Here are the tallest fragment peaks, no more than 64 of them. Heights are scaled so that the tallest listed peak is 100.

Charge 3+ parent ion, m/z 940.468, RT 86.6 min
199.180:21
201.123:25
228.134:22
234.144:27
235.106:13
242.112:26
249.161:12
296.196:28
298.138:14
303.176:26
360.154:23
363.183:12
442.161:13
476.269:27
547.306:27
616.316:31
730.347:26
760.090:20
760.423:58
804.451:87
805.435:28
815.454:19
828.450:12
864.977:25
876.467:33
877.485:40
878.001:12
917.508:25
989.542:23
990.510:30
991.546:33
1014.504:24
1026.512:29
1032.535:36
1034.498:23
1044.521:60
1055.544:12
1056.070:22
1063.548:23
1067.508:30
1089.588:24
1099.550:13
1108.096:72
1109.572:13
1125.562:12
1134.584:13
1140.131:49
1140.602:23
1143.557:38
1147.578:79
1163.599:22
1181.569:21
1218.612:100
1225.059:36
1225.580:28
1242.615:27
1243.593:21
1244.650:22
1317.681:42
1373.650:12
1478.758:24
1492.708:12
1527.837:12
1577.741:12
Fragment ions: 234.144 y2 +SK, 363.183 y3 +E, 476.269 y4 +L, 547.306 y5 +A, 804.451 y8 +GSI, 1147.578 y11 +DDI, 1218.612 y12 +A, 1317.681 y13 +V, 1014.504 b9, 1143.557 b10 +E, 1242.615 b11 +V, 1373.650 b12 +M, 360.154 internal-EVM
Leading candidate: TNKLNTVNEEVMEVADDIGSIALESK 0.90
Chemical formula: C118H199N31O46S
Calculated mass: 2818.3906 Da
Share of listed intensity explained: 29%
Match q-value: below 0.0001
Precursor neutral mass: 2818.382 Da

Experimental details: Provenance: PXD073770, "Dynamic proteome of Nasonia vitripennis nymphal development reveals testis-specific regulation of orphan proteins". The sample derives from Nasonia vitripennis. For digestion, trypsin was used. Instrument of acquisition: Q Exactive HF.